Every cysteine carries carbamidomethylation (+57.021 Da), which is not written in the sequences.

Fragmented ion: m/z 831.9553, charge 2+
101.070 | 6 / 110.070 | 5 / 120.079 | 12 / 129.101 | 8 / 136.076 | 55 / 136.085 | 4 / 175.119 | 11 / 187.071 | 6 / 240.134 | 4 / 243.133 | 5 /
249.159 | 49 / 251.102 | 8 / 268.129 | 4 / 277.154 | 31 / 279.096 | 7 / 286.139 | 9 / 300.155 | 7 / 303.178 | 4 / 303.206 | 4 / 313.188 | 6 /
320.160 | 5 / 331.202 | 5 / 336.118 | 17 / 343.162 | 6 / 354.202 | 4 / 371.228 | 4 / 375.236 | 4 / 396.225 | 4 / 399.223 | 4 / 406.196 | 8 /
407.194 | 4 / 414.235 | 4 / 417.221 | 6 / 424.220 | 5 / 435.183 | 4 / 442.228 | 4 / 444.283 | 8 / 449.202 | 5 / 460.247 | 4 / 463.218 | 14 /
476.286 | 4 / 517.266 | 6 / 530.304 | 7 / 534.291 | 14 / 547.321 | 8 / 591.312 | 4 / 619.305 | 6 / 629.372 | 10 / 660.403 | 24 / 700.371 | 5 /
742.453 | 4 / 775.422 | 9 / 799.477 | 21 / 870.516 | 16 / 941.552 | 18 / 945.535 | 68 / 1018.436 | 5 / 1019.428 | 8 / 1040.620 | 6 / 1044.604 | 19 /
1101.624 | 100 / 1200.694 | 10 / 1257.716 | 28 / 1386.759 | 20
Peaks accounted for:
- y1 +R, 175.119
- y3 +SI, 375.236
- y4 +T, 476.286
- y5 +A, 547.321
- y6 +I, 660.403
- y9 +IGD, 945.535
- y10 +V, 1044.604
- y11 +G, 1101.624
- y12 +V, 1200.694
- y13 +G, 1257.716
- y14 +E, 1386.759
- b2 +YL, 277.154
- b3 +E, 406.196
- b4 +G, 463.218
- b6 +VG, 619.305
- b7-H2O, 700.371
- a2, 249.159
- a6, 591.312
- internal EG, 187.071
- internal LE, 243.133
- internal EGV-H2O, 268.129
- internal EGV, 286.139
- internal LEG, 300.155
- internal GVGV, 313.188
- internal EGVG, 343.162
- internal LEGV, 399.223
- imm Y, 136.076
Potential peptides: {"YLEGVGVIGDIATSIR": "99%"}
PTMs: none
Calculated monoisotopic mass: 1661.8988 Da
Precursor error: -1.7 ppm
Bond coverage: 11 of 15
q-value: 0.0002
Precursor neutral mass: 1661.896 Da
Order taken from the database: Y1-L2, I8-D10, S14-I15

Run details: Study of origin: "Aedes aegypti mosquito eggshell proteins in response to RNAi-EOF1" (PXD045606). Sample species: Aedes aegypti aegypti. Sample details: material: eggshell from mature ovarian follicles; extract: 6 M guanidine hydrochloride extraction, gel band; time: 4 days after blood meal. Proteolytic enzyme: trypsin. MS used: Q Exactive Plus.